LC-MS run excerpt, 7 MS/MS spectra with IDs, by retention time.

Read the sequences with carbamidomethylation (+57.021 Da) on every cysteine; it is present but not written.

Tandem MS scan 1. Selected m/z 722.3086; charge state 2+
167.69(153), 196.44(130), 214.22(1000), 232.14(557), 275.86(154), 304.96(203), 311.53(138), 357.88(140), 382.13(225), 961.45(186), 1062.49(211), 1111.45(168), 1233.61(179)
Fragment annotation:
232.14: y2
961.45: y9
1062.49: y10
382.13: b3
Candidate: DEHTQDAGDKDGR (90%)

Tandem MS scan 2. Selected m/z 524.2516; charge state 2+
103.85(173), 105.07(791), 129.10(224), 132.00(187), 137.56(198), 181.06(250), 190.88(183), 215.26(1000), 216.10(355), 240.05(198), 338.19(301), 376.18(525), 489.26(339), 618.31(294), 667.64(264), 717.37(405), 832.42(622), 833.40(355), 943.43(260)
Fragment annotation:
376.18: y4
489.26: y5
618.31: y6
717.37: y7
832.42: y8
216.10: b2
129.10: y1-H2O
943.43: y9-NH3
Candidate: SQDVELGGDK (99%)

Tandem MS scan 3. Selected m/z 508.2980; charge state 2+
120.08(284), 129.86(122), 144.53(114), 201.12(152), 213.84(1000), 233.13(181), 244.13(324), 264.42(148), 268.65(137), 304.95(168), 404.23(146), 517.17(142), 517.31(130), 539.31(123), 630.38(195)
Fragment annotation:
404.23: y4
517.31: y5
630.38: y6
Candidate: GAVSALLSAAR (90%)

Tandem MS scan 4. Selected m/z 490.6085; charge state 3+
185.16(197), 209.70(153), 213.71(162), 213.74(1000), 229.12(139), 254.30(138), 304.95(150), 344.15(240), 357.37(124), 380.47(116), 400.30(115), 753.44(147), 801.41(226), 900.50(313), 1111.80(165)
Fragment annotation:
900.50: y7
229.12: b2
344.15: b3
Candidate: IDDIIVFHQLTR (90%)

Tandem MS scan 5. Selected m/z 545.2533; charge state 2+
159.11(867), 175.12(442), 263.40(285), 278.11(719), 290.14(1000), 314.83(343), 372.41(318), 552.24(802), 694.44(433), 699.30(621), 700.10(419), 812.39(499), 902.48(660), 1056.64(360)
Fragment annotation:
175.12: y1
290.14: y2
552.24: y4
699.30: y5
812.39: y6
278.11: b2
Candidate: YNLFFDDR (99%)

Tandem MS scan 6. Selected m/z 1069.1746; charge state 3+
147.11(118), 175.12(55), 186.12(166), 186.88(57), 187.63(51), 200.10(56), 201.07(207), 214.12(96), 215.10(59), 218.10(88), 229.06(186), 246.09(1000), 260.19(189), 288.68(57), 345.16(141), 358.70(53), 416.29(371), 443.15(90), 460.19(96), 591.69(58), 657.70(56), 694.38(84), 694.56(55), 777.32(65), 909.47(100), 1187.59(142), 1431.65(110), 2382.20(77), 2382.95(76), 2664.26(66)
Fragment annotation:
147.11: y1
260.19: y2
416.29: y4
694.38: y6
909.47: y8
1187.59: y10
246.09: b2
345.16: b3
460.19: b4
777.32: b7
229.06: b2-NH3
443.15: b4-NH3
218.10: a2
214.12: int(NV)
215.10: int(VD)
Candidate: MNVDTDTQYAFTRPIAGHMFTNYDGVLK (90%)

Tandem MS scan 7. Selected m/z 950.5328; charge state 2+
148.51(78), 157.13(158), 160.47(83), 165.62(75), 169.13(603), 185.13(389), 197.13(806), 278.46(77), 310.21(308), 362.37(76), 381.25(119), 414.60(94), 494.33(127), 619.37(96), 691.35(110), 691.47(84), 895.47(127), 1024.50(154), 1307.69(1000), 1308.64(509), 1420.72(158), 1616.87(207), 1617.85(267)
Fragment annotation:
619.37: y5
895.47: y7
1024.50: y8
1307.69: y11
1616.87: y14
185.13: b2
381.25: b4
157.13: a2
310.21: int(LVP)
Candidate: ALVPVLPSVEEFPYAIR (90%)

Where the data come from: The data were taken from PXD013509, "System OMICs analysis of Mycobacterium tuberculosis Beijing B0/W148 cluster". Sampled organism(s): Mycobacterium tuberculosis. Experimental condition: material: cells; medium: Middlebrook 7H9 with OADC; extract: whole-cell lysate, in-gel trypsin digest. Digestion: trypsin. The spectra were recorded on Q Exactive.